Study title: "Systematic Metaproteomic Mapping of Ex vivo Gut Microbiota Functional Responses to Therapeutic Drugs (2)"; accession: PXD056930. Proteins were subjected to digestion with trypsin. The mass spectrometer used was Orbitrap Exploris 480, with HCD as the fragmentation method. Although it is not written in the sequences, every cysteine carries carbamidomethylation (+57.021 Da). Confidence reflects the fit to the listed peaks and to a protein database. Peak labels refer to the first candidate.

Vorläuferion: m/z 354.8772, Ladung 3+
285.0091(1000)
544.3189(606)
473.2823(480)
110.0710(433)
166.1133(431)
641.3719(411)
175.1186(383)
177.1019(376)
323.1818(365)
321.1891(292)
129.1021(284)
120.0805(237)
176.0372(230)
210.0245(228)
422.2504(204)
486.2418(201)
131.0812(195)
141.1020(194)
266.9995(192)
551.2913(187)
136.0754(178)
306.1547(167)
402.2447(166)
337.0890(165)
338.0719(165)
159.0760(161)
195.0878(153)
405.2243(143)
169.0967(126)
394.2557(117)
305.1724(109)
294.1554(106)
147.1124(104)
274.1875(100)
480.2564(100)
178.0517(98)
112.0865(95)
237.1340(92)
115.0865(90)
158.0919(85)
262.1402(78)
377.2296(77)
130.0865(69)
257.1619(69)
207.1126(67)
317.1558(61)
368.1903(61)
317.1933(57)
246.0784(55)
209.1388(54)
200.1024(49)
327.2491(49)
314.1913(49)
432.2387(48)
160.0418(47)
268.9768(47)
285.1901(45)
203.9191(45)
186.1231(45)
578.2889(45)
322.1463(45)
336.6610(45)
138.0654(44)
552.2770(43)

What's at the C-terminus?
The residue is arginine (R).

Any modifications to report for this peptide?
Nope.

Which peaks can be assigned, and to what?
y1 (175.1186); y2 (274.1875); y3 (402.2447); y4 (473.2823); y5 (544.3189); y6 (641.3719); y6^2 (321.1891); b2 (186.1231); b3 (323.1818); b4 (422.2504); y1-17 (158.0919); y2-17 (257.1619); b2-17 (169.0967); b3-18 (305.1724); b3-17 (306.1547); b4-17 (405.2243); a4 (394.2557); internal GHV (294.1554); internal PAAQ (368.1903); H immonium (110.0710); R-17 immonium (112.0865)

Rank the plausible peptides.
KGHVPAAQVR (prob. 99%)

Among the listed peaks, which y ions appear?
y1, y2, y3, y4, y5 and y6.

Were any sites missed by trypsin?
1: after K1.

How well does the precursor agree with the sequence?
The calculated m/z is 354.8771, so the error is +0.3 ppm.